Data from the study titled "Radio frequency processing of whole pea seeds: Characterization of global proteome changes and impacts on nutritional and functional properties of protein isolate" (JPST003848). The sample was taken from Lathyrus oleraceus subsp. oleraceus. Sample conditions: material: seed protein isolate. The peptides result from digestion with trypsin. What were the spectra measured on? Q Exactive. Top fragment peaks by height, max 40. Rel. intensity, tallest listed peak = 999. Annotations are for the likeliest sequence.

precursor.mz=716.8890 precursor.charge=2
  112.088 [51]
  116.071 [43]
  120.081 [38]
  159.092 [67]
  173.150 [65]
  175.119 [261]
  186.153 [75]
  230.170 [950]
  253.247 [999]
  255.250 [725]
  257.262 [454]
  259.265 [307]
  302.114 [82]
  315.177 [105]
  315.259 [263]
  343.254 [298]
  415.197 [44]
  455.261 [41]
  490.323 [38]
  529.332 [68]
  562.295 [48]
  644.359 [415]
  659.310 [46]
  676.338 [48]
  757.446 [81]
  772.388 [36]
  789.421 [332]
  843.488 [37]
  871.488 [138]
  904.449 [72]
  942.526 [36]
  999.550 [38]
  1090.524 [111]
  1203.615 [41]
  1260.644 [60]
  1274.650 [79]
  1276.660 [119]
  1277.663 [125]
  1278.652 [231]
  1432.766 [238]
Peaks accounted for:
- 175.119: y1 +R
- 562.295: y6
- 676.338: y7 +N
- 789.421: y8 +L
- 904.449: y9 +D
- 1090.524: y10 +W
- 343.254: b1 +[TMT6plex]-L
- 529.332: b2 +W
- 644.359: b3 +D
- 757.446: b4 +L
- 871.488: b5 +N
- 942.526: b6 +A
- 999.550: b7 +G
- 315.177: y3-18
- 659.310: y7-17
- 772.388: y8-17
- 315.259: a1
- 843.488: a5
- 1432.766: precursor
- 415.197: internal-WDL
- 112.088: Imm-R-17
- 159.092: Imm-W
- 230.170: whole tag
First choice: [TMT6plex]-LWDLNAGTSAR (99%)
Mods: a TMT 6/10/11-plex tag on the N-terminus
Formula: C60[13C]4H102N17[15N]O19
Mass error: -2.7 ppm
Share of listed intensity explained: 52%
Cleavages seen: 8 of 10
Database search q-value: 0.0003
Organism: Pisum sativum
Neutral mass: 1431.763 Da